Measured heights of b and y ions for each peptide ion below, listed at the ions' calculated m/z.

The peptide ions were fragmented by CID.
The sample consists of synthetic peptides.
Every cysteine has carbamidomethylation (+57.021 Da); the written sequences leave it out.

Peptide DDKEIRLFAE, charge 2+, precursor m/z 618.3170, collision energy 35
1. 219.098; 9 y2+
2. 231.061; 2 b2+
3. 359.156; 5 b3+
4. 366.166; 4 y3+
5. 379.196; 2 b6++
6. 435.738; 1 b7++
7. 439.243; 2 y7++
8. 479.250; 7 y4+
9. 488.199; 31 b4+
10. 503.290; 94 y8++
11. 509.272; 27 b8++
12. 544.790; 46 b9++
13. 560.803; 100 y9++
14. 601.283; 24 b5+
15. 635.351; 31 y5+
16. 748.435; 56 y6+
17. 757.384; 13 b6+
18. 870.468; 14 b7+
19. 877.478; 60 y7+
20. 1005.573; 2 y8+
21. 1017.536; 16 b8+
22. 1088.573; 9 b9+
23. 1120.600; 1 y9+

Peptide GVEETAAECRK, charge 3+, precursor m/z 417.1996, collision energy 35
1. 157.097; 6 b2+
2. 482.729; 9 y8++
3. 547.251; 100 y9++

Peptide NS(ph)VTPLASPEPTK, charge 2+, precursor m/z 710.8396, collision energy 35
1. 248.160; 1 y2+
2. 282.049; 2 b2+
3. 345.213; 7 y3+
4. 381.117; 1 b3+
5. 470.261; 4 y9++
6. 482.165; 11 b4+
7. 520.785; 3 y10++
8. 571.309; 17 y5+
9. 653.818; 13 y12++
10. 658.341; 51 y6+
11. 692.302; 6 b6+
12. 729.378; 15 y7+
13. 763.339; 5 b7+
14. 842.462; 2 y8+
15. 850.371; 1 b8+
16. 939.515; 100 y9+
17. 1040.562; 34 y10+
18. 1076.466; 4 b10+
19. 1139.631; 4 y11+

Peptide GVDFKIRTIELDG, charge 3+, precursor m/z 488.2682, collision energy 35
1. 157.097; 2 b2+
2. 191.066; 5 y2+
3. 304.150; 1 y3+
4. 408.740; 2 b7++
5. 433.193; 10 y4+
6. 459.264; 3 b8++
7. 515.806; 33 b9++
8. 580.327; 25 b10++
9. 596.340; 2 y10++
10. 636.869; 28 b11++
11. 647.325; 2 y6+
12. 653.854; 25 y11++
13. 694.383; 100 b12++
14. 816.473; 3 b7+

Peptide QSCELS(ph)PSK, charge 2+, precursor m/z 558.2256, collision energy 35
1. 216.098; 7 b2+
2. 234.145; 5 y2+
3. 331.198; 42 y3+
4. 370.665; 5 y6++
5. 376.129; 4 b3+
6. 450.680; 22 y7++
7. 494.196; 14 y8++
8. 498.196; 100 y4+
9. 505.171; 11 b4+
10. 611.280; 36 y5+
11. 618.255; 7 b5+
12. 740.323; 14 y6+
13. 785.254; 2 b6+
14. 882.306; 1 b7+
15. 900.353; 10 y7+
16. 969.338; 5 b8+
17. 987.385; 4 y8+

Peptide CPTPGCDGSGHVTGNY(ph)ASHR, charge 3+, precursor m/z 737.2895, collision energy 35
1. 258.091; 10 b2+
2. 312.178; 3 y2+
3. 359.138; 19 b3+
4. 399.210; 1 y3+
5. 442.674; 4 y7++
6. 470.247; 3 y4+
7. 493.198; 5 y8++
8. 513.213; 2 b5+
9. 542.732; 7 y9++
10. 563.706; 19 b11++
11. 611.262; 10 y10++
12. 613.240; 18 b12++
13. 639.772; 5 y11++
14. 663.764; 7 b13++
15. 673.243; 21 b6+
16. 683.288; 12 y12++
17. 692.274; 7 b14++
18. 711.799; 38 y13++
19. 713.277; 13 y5+
20. 749.296; 2 b15++
21. 769.313; 4 y14++
22. 788.270; 7 b7+
23. 827.320; 2 y6+
24. 845.292; 3 b8+
25. 849.328; 6 y15++
26. 877.839; 22 y16++
27. 884.341; 12 y7+
28. 906.329; 1 b17++
29. 926.365; 100 y17++
30. 932.324; 2 b9+
31. 949.845; 2 b18++
32. 976.889; 13 y18++
33. 985.389; 24 y8+
34. 989.345; 2 b10+
35. 1018.375; 3 b19++
36. 1025.415; 2 y19++
37. 1084.457; 7 y9+
38. 1126.404; 4 b11+
39. 1221.516; 1 y10+
40. 1225.472; 1 b12+
41. 1326.520; 2 b13+
42. 1422.591; 2 y13+

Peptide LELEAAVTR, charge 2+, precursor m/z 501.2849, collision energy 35
1. 175.119; 2 y1+
2. 243.134; 49 b2+
3. 276.167; 10 y2+
4. 356.218; 11 b3+
5. 375.235; 14 y3+
6. 380.222; 12 y7++
7. 444.743; 3 y8++
8. 446.272; 19 y4+
9. 485.261; 14 b4+
10. 517.309; 30 y5+
11. 556.298; 9 b5+
12. 627.335; 9 b6+
13. 646.352; 33 y6+
14. 726.403; 8 b7+
15. 759.436; 100 y7+
16. 827.451; 2 b8+
17. 888.479; 4 y8+

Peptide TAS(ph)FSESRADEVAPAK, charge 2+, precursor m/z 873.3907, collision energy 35
1. 315.203; 39 y3+
2. 386.240; 23 y4+
3. 473.687; 2 b8++
4. 485.308; 17 y5+
5. 522.278; 4 y10++
6. 574.191; 1 b5+
7. 614.351; 36 y6+
8. 630.315; 12 y12++
9. 631.240; 1 b11++
10. 680.774; 1 b12++
11. 703.233; 3 b6+
12. 703.849; 100 y13++
13. 716.293; 9 b13++
14. 729.378; 22 y7+
15. 764.819; 3 b14++
16. 787.348; 67 y14++
17. 790.266; 2 b7+
18. 800.415; 18 y8+
19. 822.867; 3 y15++
20. 946.367; 2 b8+
21. 956.516; 4 y9+
22. 1017.404; 2 b9+
23. 1043.548; 18 y10+
24. 1132.431; 16 b10+
25. 1172.591; 5 y11+
26. 1259.623; 8 y12+
27. 1261.473; 7 b11+
28. 1360.542; 20 b12+
29. 1406.691; 3 y13+
30. 1431.579; 29 b13+
31. 1599.669; 3 b15+

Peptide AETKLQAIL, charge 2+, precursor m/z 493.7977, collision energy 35
1. 201.087; 18 b2+
2. 245.186; 18 y2+
3. 302.135; 4 b3+
4. 316.223; 9 y3+
5. 371.708; 16 b7++
6. 393.758; 3 y7++
7. 428.250; 100 b8++
8. 430.230; 6 b4+
9. 444.282; 9 y4+
10. 458.279; 4 y8++
11. 543.314; 6 b5+
12. 557.366; 4 y5+
13. 671.372; 21 b6+
14. 685.461; 6 y6+
15. 742.409; 55 b7+
16. 786.508; 43 y7+
17. 855.493; 31 b8+

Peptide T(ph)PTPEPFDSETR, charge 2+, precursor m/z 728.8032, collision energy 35
1. 276.167; 26 y2+
2. 279.074; 17 b2+
3. 377.672; 2 y6++
4. 380.122; 15 b3+
5. 405.209; 5 y3+
6. 426.198; 7 y7++
7. 477.174; 2 b4+
8. 490.720; 5 y8++
9. 492.241; 39 y4+
10. 539.246; 21 y9++
11. 589.770; 100 y10++
12. 606.217; 23 b5+
13. 607.268; 16 y5+
14. 638.296; 8 y11++
15. 703.270; 5 b6+
16. 754.337; 1 y6+
17. 850.338; 3 b7+
18. 851.389; 56 y7+
19. 965.365; 13 b8+
20. 980.432; 4 y8+
21. 1052.397; 1 b9+
22. 1077.485; 61 y9+
23. 1178.532; 2 y10+
24. 1181.440; 8 b10+
25. 1282.488; 1 b11+

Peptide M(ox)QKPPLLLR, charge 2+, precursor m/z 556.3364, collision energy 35
1. 175.119; 2 y1+
2. 276.101; 19 b2+
3. 288.203; 1 y2+
4. 306.216; 2 y5++
5. 354.742; 13 y6++
6. 401.287; 3 y3+
7. 404.196; 9 b3+
8. 418.789; 7 y7++
9. 514.371; 2 y4+
10. 611.424; 6 y5+
11. 708.477; 100 y6+
12. 711.386; 2 b6+
13. 836.572; 17 y7+
14. 937.554; 3 b8+
15. 964.630; 2 y8+

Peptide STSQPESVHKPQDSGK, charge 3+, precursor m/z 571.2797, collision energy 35
1. 189.087; 4 b2+
2. 291.166; 3 y3+
3. 404.178; 3 b4+
4. 448.733; 1 y8++
5. 541.783; 5 y10++
6. 631.305; 3 y6+
7. 654.831; 100 y12++
8. 711.336; 6 b13++
9. 718.860; 10 y13++
10. 762.376; 77 y14++
11. 812.900; 1 y15++